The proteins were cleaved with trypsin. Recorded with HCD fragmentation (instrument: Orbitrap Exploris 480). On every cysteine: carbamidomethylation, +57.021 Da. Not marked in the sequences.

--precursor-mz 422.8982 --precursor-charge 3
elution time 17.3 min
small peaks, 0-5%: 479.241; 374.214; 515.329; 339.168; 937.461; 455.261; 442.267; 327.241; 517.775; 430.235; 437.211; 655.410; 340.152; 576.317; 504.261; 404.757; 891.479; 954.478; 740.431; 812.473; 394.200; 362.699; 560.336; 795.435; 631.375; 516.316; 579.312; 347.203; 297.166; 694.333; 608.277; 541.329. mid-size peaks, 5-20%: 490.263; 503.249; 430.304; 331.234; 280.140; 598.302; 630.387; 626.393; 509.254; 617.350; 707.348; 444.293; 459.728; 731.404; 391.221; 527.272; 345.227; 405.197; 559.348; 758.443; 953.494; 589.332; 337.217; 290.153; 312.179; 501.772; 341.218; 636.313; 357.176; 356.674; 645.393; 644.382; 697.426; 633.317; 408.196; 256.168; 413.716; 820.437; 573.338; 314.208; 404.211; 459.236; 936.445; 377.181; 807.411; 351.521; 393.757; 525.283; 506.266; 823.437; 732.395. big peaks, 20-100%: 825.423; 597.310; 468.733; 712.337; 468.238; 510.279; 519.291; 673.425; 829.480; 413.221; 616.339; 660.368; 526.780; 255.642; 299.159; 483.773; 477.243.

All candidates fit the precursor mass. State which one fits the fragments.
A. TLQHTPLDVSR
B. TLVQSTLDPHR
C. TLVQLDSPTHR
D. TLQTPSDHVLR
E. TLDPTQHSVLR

C - TLVQLDSPTHR.

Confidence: 99%
Ions assigned: 255.642: y4^2 | 290.153: y5-18^2 | 299.159: y5^2 | 312.179: y2 | 314.208: b3 | 341.218: int LVQ | 351.521: y9^3 | 356.674: y6^2 | 357.176: int QLD | 404.211: y7-18^2 | 413.221: y3 | 442.267: b4 | 468.238: y8-18^2 | 468.733: y8-17^2 | 477.243: y8^2 | 510.279: y4 | 517.775: y9-18^2 | 526.780: y9^2 | 597.310: y5 | 694.333: y6-18 | 712.337: y6 | 807.411: y7-18 | 825.423: y7 | 936.445: y8-17 | 953.494: y8